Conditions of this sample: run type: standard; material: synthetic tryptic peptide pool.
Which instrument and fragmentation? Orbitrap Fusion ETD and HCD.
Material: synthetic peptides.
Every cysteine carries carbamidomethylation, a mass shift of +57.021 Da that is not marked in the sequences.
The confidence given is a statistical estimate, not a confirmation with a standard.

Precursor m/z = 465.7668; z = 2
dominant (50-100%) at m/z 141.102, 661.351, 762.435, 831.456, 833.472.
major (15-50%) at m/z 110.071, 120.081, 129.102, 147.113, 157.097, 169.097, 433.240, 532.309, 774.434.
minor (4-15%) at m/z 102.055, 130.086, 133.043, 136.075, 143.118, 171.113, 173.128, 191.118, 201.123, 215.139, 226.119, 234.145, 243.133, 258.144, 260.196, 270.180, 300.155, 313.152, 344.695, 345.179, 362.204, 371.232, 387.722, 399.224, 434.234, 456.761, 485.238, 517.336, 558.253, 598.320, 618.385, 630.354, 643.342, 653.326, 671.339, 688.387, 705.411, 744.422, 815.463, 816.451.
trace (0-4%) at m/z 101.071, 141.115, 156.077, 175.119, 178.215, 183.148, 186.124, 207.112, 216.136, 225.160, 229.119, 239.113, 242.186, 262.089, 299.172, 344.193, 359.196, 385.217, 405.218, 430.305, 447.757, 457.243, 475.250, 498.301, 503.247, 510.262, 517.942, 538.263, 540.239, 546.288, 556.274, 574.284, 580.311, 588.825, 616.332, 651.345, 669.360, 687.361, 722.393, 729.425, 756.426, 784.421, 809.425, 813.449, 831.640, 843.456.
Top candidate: PAGSTSGLLK
ID confidence: near certain, 99%
Mods: none
Formula: C40H71N11O14
Matched intensity: 51%
Cleavages seen: 9 of 9
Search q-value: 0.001
Order not fixed by the main ion series: none
Interpreted peaks: y1-H2O 129.102, y1-NH3 130.086, a2 141.102, GL-CO internal 143.118, y1 147.113, b2 169.097, GL internal 171.113, b3 226.119, y2-H2O 242.186, SGL internal 258.144, y2 260.196, b4 313.152, y7-NH3 2+ 344.695, TSGL internal 359.196, SGLL internal 371.232, y4 430.305, p-H2O 2+ 456.761, y5 517.336, b7-H2O 540.239, b7 558.253, y6 618.385, a8 643.342, b8-H2O 653.326, b8 671.339, y7-NH3 688.387, y7 705.411, y8-H2O 744.422, a9 756.426, y8 762.435, b9 784.421, y9-H2O 815.463, y9-NH3 816.451, y9 833.472